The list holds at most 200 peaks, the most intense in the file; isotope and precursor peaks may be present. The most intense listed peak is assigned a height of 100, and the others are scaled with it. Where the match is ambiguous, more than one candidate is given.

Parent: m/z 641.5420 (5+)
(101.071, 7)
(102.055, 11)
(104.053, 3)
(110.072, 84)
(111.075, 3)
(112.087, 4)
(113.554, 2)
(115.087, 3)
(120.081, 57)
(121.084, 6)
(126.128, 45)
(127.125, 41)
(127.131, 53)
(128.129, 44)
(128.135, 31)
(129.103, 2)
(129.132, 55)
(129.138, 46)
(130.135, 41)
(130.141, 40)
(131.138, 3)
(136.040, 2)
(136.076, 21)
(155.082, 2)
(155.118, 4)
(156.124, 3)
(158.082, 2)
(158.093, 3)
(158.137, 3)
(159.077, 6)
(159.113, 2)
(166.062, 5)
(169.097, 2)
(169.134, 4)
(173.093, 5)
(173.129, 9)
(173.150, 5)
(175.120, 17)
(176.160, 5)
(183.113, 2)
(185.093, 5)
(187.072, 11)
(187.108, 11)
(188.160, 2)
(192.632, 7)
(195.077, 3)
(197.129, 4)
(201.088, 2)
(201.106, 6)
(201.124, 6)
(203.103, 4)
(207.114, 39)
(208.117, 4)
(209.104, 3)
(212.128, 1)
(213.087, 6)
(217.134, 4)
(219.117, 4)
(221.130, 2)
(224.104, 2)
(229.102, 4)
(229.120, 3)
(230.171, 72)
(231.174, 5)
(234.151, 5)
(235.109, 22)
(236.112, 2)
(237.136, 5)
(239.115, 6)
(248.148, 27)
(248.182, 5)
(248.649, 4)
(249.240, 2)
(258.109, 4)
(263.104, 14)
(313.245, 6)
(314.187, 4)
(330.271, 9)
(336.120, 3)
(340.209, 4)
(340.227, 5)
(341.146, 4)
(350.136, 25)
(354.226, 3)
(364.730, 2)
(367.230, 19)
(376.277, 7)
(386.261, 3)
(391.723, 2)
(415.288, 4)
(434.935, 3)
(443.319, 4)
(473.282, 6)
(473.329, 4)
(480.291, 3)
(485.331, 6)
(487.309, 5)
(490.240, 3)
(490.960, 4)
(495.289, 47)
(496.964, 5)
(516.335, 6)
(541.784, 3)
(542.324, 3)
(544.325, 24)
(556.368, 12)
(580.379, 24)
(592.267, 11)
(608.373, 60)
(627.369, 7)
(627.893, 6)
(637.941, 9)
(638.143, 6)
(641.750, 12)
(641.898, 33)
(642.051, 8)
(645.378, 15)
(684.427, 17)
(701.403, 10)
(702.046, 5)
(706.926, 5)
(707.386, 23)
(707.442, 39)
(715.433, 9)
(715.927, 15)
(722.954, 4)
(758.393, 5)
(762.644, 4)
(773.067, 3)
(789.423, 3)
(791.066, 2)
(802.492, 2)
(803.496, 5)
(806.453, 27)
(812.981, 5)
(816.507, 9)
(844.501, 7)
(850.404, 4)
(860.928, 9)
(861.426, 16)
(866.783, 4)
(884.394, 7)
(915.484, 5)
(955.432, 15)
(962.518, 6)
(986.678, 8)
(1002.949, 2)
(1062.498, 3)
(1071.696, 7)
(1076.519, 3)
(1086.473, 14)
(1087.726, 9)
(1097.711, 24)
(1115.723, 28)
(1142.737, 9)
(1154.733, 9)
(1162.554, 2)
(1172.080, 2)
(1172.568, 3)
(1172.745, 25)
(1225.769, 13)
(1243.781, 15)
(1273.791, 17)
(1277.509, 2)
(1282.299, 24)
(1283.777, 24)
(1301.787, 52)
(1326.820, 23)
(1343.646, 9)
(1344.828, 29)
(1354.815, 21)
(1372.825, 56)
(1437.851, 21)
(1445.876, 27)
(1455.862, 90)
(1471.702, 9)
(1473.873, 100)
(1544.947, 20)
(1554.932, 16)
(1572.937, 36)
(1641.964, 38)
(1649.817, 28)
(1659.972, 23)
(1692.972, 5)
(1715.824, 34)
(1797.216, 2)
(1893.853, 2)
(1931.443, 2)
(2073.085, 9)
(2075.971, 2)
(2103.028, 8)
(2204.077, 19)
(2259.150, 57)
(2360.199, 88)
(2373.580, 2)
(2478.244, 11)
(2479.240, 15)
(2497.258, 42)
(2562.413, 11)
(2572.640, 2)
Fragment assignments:
175.120	y1 +R
806.453	y5
541.784	y7++ +FE
1343.646	y9 +C[+57.0215]T
1471.702	y10 +Q
1715.824	y12 +PF
2073.085	y13 +K[+229.1629]
2259.150	y15 +GE
2360.199	y16 +T
2497.258	y17 +H
367.230	b1 +[+229.1629]-H
495.289	b2 +Q
248.148	b2++
608.373	b3 +L
707.442	b4 +V
354.226	b4++
844.501	b5 +H
473.282	b6++ +T
496.964	b9+++ +GEK[+229.1629]
158.093	y1-NH3
789.423	y5-NH3
1172.080	y16-NH3++
580.379	a3
816.507	a5
637.941	parent-H2O^5
638.143	parent-NH3^5
645.378	int TGEK[+229.1629]
101.071	imm(Q)
102.055	imm(E)
110.072	imm(H)
112.087	imm(R-NH3)
120.081	imm(F)
230.171	whole tag
126.128	reporter ion
127.125	reporter ion
127.131	reporter ion
128.129	reporter ion
128.135	reporter ion
129.132	reporter ion
129.138	reporter ion
130.135	reporter ion
130.141	reporter ion
131.138	reporter ion
111.075	imm(H) M+1
121.084	imm(F) M+1
231.174	whole tag M+1
248.649	b2++ M+1
Suggested sequence: [+229.1629]-HQLVHTGEK[+229.1629]PFQC[+57.0215]TFEGC[+57.0215]GK[+229.1629]R, probability 0.99
Modifications: a TMT 6/10/11-plex tag on the N-terminus, a TMT 6/10/11-plex tag on K9, carbamidomethylation on C13, carbamidomethylation on C18 and a TMT 6/10/11-plex tag on K20
Molecular formula: C132[13C]12H226N37[15N]3O38S2
Calculated monoisotopic mass: 3202.6737 Da
Precursor error: -0.0 ppm
Backbone bonds with an ion: 13 of 20
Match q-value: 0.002

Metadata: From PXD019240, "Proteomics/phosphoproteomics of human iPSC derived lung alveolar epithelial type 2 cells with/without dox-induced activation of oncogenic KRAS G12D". Taxon: Homo sapiens. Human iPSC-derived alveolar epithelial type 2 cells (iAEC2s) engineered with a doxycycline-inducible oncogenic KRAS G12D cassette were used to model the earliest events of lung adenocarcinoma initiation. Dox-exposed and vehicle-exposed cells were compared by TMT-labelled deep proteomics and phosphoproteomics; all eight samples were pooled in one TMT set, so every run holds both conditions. Experimental condition: strain: iPSC line with NKX2-1 GFP and SFTPC tdTomato reporters; material: iPSC-derived alveolar epithelial type 2 cells; genotype: doxycycline-inducible KRAS G12D in AAVS1; extract: whole proteome; tmt mix: doxycycline vs vehicle. Enzyme: trypsin. The spectra were recorded on Q Exactive HF-X. Multiply charged fragments may be listed at their singly charged m/z, since the data were charge-deconvoluted.